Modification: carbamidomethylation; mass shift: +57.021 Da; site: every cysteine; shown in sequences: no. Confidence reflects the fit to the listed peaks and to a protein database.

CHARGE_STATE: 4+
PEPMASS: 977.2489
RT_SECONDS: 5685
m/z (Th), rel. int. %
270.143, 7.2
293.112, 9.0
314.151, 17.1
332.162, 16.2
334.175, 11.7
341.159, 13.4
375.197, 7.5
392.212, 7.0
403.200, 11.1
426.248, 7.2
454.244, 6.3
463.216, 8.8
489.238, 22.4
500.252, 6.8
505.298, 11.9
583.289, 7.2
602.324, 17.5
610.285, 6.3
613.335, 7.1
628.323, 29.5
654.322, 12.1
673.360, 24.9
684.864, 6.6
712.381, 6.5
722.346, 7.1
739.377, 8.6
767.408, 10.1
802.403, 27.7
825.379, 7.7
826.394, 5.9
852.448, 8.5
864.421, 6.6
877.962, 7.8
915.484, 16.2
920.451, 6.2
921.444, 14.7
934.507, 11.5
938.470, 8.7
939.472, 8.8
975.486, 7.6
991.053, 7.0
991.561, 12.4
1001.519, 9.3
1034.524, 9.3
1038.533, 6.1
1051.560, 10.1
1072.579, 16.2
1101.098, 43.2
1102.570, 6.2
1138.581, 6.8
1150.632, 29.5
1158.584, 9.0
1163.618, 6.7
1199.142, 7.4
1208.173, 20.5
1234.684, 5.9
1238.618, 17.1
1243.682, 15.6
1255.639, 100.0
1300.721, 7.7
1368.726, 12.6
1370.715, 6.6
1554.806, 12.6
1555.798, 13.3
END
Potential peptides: {"AVYEFNTLLSSSTSPATVAGNQIWLPGWLEAINNNK": "probable"}
Modifications: none
Chemical formula: C177H269N45O55
Precursor mass error: +0.7 ppm
Intensity explained: 53%
Protein match: Photosystem I P700 chlorophyll a apoprotein A2 (psaB, A0T0M7)
Location: 469-504
Organism: Phaeodactylum tricornutum
Neutral mass: 3904.966 Da
Stretches of unproven order: A1-Y3, N6-T7, L8-S10, S11-I23, G27-W28, N34-K36
Assigned peaks:
375.197,y3
489.238,y4
602.324,y5
673.360,y6
802.403,y7
915.484,y8
1158.584,y10
1255.639,y11
628.323,y11^2
1368.726,y12
684.864,y12^2
1554.806,y13
334.175,b3
463.216,b4
610.285,b5
825.379,b7
1138.581,b10
1238.618,y11-17
975.486,y17-17^2
920.451,b8-18
1034.524,b9-17
270.143,internal PAT
293.112,internal YE
341.159,internal PGW
454.244,internal WLPG
500.252,internal WLEA
583.289,internal PGWLE
654.322,internal PGWLEA
1555.798,y13 isotope

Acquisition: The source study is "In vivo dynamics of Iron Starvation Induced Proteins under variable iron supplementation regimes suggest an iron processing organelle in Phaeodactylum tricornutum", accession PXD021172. The analysed material came from Phaeodactylum tricornutum. Cells grown in Mf medium, then 3 days iron-deficient ± 1 µM Ga(III)-DFCH; sonication with digitonin, acetone precipitation, trypsin digestion, ZipTip desalting; nanoLC C18 50 cm, 2 h gradient, Q Exactive Plus, HCD Top20 DDA. Sample conditions: material: cells. Peptides were generated by digestion with trypsin. MS instrument: Q Exactive Plus.